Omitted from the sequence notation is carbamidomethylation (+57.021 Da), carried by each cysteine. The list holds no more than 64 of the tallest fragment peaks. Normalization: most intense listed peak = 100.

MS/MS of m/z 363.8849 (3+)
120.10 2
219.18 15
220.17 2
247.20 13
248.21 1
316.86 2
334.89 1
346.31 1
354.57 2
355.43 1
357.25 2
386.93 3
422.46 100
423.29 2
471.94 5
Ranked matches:
  FVAIENIKR [0.90]
Chemical formula: C50H84N14O13; Monoisotopic mass: 1088.6342 Da; Explained intensity: 89%; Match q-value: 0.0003; Stretches of unproven order: I4-R9
Peak annotations: a2 219.18; b2 247.20; y6^2 386.93; y7^2 422.46; y8^2 471.94

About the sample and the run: This one is from Magallana gigas. The sample: material: gill mitochondria; extract: phosphoprotein-enriched mitochondrial proteins. The proteins were cleaved with trypsin. Fragmentation method: CID. Fragment masses are of low resolution, good to about 0.5 m/z.